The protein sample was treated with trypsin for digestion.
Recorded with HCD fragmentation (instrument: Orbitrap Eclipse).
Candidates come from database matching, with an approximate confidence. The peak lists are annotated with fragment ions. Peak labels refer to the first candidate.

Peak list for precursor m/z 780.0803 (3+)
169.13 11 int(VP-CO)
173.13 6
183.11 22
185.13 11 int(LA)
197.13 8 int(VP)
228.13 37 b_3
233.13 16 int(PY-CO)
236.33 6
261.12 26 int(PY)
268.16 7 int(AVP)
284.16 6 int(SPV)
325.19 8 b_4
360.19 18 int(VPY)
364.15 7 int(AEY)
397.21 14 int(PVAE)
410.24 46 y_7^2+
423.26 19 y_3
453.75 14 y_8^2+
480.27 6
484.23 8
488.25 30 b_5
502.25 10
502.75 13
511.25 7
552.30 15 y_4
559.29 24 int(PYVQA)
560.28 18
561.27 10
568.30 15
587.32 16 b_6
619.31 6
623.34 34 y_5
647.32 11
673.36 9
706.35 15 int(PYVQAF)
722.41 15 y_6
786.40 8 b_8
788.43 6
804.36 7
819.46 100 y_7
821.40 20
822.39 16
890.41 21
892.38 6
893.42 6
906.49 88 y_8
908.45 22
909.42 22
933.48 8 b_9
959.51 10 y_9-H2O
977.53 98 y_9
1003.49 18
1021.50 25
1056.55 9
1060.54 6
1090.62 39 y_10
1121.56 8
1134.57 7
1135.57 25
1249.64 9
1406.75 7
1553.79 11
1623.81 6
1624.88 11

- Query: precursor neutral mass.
  2337.219 Da, i.e. (m/z − 1.00728) × 3.

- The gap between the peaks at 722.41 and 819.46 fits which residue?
  The peaks are 97.05 apart, matching proline (P) with residue mass 97.05.

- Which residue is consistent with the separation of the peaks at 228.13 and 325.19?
  Difference 97.06, in line with proline (P) (residue mass 97.05).

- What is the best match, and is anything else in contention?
  1. GAVPYVQAFDSLLASPVAEYLK	99%

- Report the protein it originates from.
  Adenylyl cyclase-associated protein (Cap1, G3HN88), residues 38 to 59.

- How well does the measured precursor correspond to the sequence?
  Theory gives m/z 780.0825; the error is then -2.8 ppm.